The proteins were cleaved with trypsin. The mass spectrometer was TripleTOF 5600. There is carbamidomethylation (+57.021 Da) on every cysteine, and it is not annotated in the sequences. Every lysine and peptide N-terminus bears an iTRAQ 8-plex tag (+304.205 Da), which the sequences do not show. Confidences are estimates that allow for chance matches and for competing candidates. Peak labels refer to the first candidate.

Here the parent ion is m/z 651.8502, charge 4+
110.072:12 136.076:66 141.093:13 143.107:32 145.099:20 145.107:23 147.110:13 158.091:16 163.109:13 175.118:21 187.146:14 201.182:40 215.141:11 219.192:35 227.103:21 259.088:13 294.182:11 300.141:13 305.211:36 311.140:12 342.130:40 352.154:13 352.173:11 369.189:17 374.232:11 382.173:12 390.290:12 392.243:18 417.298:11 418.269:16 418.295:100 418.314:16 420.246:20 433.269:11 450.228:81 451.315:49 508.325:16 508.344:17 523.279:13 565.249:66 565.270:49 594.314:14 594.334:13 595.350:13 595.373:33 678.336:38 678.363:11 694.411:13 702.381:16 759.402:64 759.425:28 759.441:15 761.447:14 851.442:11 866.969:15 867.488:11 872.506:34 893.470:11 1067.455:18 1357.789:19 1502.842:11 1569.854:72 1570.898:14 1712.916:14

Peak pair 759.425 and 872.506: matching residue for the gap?
Gap of 113.081 observed, consistent with residue mass 113.084 for leucine or isoleucine (L/I).

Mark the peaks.
175.118 (y(1)+ +R), 450.228 (y(4)+ +TSS), 565.249 (y(5)+ +D), 678.336 (y(6)+ +I), 1357.789 (y(12)+), 1569.854 (y(14)+ +PD), 866.969 (y(15)++ +Y), 418.295 (b(1)+ +L), 759.425 (b(4)+ +PED), 872.506 (b(5)+ +L), 702.381 (b(9)++), 1502.842 (b(10)+ +V), 158.091 (y(1)-NH3+), 342.130 (int PED), 369.189 (int PDR), 136.076 (Imm-Y), 305.211 (tag ion)

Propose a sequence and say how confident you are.
LPEDLYPDRVPITIIDTSSR, confident, 99%

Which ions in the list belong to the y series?
y1, y4, y5, y6, y12, y14 and y15.

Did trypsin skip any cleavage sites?
Yes: after R9 (1 in all).

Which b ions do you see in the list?
b1, b4, b5, b9 and b10.

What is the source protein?
Mitochondrial Rho GTPase (DS421_19g652850, A0A6B9V6X6), residues 54 to 73 (shared; other genes: 1).